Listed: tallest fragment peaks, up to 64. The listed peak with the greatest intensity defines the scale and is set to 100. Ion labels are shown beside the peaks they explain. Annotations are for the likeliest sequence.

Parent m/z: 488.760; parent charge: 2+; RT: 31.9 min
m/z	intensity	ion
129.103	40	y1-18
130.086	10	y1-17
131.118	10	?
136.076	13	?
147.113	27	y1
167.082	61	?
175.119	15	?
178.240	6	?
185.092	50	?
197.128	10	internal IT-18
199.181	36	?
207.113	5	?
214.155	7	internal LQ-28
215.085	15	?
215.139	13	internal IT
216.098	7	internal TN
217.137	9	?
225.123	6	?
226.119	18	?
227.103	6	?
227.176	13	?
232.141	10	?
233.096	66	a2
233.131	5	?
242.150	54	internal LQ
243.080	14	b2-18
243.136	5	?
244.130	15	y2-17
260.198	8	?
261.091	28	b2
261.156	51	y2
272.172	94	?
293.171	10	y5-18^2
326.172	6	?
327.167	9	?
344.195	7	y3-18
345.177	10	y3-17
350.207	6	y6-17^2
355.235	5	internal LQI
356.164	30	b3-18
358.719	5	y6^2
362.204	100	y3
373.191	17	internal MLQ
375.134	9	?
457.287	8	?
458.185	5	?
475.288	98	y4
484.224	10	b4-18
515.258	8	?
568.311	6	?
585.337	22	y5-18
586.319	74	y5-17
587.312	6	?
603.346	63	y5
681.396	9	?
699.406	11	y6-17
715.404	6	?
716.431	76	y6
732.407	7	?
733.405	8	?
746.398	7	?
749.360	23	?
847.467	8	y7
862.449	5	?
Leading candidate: EMLQITNK - secure, 99%
Modified residues: none
Molecular formula: C41H73N11O14S
Calculated monoisotopic mass: 975.5059 Da
Share of listed intensity explained: 64%
Bonds covered: 7 of 7
Precursor neutral mass: 975.505 Da
Order taken from the database: none

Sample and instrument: Organism: Moorella thermoacetica ATCC 39073. Sample details: strain: ATCC 39073. Proteolysis: trypsin. MS2 spectra: HCD, acquired on Orbitrap Fusion Lumos.